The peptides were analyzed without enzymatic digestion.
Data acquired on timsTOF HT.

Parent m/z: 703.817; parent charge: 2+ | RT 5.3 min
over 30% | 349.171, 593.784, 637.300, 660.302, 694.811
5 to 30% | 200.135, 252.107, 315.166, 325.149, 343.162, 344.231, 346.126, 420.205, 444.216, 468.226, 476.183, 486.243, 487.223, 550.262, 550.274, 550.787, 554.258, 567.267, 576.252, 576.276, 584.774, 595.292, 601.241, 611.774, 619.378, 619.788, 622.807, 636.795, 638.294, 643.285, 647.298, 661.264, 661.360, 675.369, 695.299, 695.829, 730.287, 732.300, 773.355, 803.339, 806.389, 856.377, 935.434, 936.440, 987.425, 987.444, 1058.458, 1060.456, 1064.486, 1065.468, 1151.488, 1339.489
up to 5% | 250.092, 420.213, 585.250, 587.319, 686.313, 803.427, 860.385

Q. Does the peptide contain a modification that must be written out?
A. No modifications to list.

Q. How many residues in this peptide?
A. 13 residues in total.

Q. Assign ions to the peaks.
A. 349.171 y3 +KSD | 420.205 y4 +A | 806.389 y7 +EKE | 935.434 y8 +E | 468.226 y8++ | 1064.486 y9 +E | 1151.488 y10 +S | 576.252 y10++ | 611.774 y11++ +A | 660.302 y12++ +P | 343.162 b4 | 601.241 b6 +EE | 730.287 b7 +E | 987.425 b9 +KE | 1058.458 b10 +A | 593.784 b11++ +K | 637.300 b12++ +S | 325.149 b4-H2O | 584.774 b11-H2O++ | 315.166 a4 | 694.811 precursor-H2O++ | 695.299 precursor-NH3++ | 346.126 int SEE

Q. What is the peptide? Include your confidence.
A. SPASEEEKEAKSD (prob. 0.99)

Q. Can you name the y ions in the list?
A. y3, y4, y7, y8, y9, y10, y11 and y12.

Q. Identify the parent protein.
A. Non-histone chromosomal protein HMG-14 (Hmgn1, P18608), residues 84 to 96.